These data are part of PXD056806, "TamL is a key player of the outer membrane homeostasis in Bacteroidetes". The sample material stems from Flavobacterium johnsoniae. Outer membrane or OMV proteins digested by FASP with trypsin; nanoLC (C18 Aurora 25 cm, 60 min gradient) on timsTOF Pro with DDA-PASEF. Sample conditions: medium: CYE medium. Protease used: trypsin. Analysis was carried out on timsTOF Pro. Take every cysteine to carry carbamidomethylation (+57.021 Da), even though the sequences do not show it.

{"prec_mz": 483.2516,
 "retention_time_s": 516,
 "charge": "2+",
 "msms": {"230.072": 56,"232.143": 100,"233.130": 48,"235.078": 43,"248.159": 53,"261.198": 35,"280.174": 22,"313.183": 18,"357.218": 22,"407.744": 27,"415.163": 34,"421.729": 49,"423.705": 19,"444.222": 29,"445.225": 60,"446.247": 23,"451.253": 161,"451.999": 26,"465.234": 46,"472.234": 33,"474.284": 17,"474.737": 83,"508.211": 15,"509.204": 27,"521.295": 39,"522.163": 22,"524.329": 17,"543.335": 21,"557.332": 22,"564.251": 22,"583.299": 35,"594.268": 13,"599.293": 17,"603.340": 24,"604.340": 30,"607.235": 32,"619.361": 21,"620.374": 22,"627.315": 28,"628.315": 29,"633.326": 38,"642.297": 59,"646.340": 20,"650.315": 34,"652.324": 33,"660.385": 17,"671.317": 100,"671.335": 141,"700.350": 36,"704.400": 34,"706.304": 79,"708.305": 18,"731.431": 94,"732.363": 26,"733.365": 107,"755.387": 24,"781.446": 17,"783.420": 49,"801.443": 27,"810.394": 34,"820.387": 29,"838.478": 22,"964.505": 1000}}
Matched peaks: 474.284 [y4] | 603.340 [y5] | 731.431 [y6] | 235.078 [b2] | 607.235 [b5] | 706.304 [b6] | 357.218 [y6-H2O(2+)] | 755.387 [b7-CH4SO] | 451.253 [prec-CH4SO(2+)] | 474.737 [prec-NH3(2+)]
What it could be:
1) SM(+15.99)KEDVLK | 90%
Mass error: -1.3 ppm
Bond coverage: 5 of 7
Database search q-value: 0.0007
Order not shown by the fragments: S1-M2, L7-K8